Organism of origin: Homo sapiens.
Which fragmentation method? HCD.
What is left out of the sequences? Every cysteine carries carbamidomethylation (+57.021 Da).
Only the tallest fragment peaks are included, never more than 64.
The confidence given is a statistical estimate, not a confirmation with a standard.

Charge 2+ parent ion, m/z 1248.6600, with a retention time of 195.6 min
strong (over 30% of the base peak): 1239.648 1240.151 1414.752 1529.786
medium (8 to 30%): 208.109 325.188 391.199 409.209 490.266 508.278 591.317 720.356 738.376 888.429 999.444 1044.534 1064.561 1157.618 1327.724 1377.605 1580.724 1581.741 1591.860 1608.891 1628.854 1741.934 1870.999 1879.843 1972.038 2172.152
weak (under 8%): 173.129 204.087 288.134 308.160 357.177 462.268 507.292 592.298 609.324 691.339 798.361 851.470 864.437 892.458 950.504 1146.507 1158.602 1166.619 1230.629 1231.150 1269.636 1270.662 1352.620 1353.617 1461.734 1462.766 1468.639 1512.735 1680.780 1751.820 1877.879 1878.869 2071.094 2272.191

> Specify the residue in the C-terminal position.
Residue: glutamate (E).

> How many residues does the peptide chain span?
Residue count: 23.

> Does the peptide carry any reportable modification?
No reportable modification.

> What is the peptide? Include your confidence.
QPVTVTELVDSGILRPSTVNELE
Est. probability: 99%

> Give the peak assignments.
precursor-17^2 = 1240.15, y14 = 1529.79, y13 = 1414.75, y18 = 1972.04, y15 = 1628.85, y16 = 1741.93, b5-17 = 508.28, b15-17 = 1591.86, y8 = 888.43, y9 = 1044.53, y12 = 1327.72, b4-17 = 409.21, y10 = 1157.62, b3 = 325.19, b10-18 = 1064.56, y20 = 2172.15, b15 = 1608.89, b2-18 = 208.11, b7-17 = 738.38, y19 = 2071.09, b6-17 = 609.32, b22-17^2 = 1166.62, b3-17 = 308.16, b5-18 = 507.29, int. NEL = 357.18

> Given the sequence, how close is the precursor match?
The theoretical value, m/z 1248.6632, yields a relative error of -2.6 ppm.

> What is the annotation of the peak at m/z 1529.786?
The signal at m/z 1529.786 is annotated y14: the last 14 residues (DSGILRPSTVNELE), charge 1+.

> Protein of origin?
Desmoplakin (DSP, P15924), residues 2215 to 2237.

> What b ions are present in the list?
b3 and b15.